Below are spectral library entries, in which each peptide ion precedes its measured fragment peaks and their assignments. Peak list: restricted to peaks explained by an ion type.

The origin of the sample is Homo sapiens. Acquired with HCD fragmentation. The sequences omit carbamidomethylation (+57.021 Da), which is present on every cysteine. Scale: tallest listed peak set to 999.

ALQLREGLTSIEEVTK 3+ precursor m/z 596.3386
[
- 101.072(219) <imm(Q)>
- 102.056(74) <imm(E)>
- 129.103(347) <y1-H2O>
- 130.087(221) <y1-NH3>
- 143.118(83) <int(GL-CO)>
- 147.113(380) <y1>
- 157.134(999) <a2>
- 161.093(57) <int(TS-CO)>
- 171.113(53) <int(GL)>
- 173.129(232) <int(SI-CO)>
- 183.113(50) <int(SI-H2O)>
- 185.129(286) <b2>
- 187.144(47) <int(LT-CO)>
- 189.087(48) <int(TS)>
- 197.129(99) <int(LT-H2O)>
- 201.124(201) <int(SI)>
- 215.140(140) <int(LT)>
- 230.150(88) <y2-H2O>
- 242.151(58) <int(LQ)>
- 243.135(65) <int(IE)>
- 248.162(327) <y2>
- 259.094(61) <int(EE)>
- 313.188(84) <b3>
- 347.232(108) <y3>
- 459.210(70) <int(SIEE)>
- 476.273(121) <y4>
- 605.318(349) <y5>
- 681.374(108) <y12^2+>
- 718.398(190) <y6>
- 729.403(78) <y13-NH3^2+>
- 737.914(136) <y13^2+>
- 768.441(170) <b7>
- 792.941(184) <y14-H2O^2+>
- 793.433(307) <y14-NH3^2+>
- 801.942(500) <y14^2+>
- 802.444(547) <y14^2+ isotope>
- 805.434(284) <y7>
- 881.529(155) <b8>
- 906.480(155) <y8>
]
Match confidence: confident

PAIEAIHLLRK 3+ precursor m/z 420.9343
[
- 102.056(85) <imm(E)>
- 110.072(999) <imm(H)>
- 129.103(517) <y1-H2O>
- 130.087(203) <y1-NH3>
- 141.103(867) <a2>
- 147.114(237) <y1>
- 157.135(590) <int(AI-CO)>
- 169.098(533) <b2>
- 185.129(341) <int(AI)>
- 201.087(77) <int(EA)>
- 215.140(169) <int(IE-CO)>
- 243.136(230) <int(IE)>
- 251.151(74) <int(IH)>
- 282.184(57) <b3>
- 303.216(59) <y2>
- 314.173(487) <int(AIE)>
- 333.726(591) <y5^2+>
- 366.707(83) <b7^2+>
- 385.209(238) <int(AIEA)>
- 399.273(51) <y3-NH3>
- 411.227(72) <b4>
- 416.302(285) <y3>
- 425.786(287) <y7^2+>
- 454.268(54) <a5>
- 481.303(206) <y8-H2O^2+>
- 482.264(185) <b5>
- 490.307(272) <y8^2+>
- 512.354(57) <y4-NH3>
- 529.384(757) <y4>
- 546.850(227) <y9^2+>
- 582.368(487) <y10^2+>
- 666.444(675) <y5>
- 779.523(171) <y6>
- 850.565(301) <y7>
- 979.607(315) <y8>
]
Match confidence: confident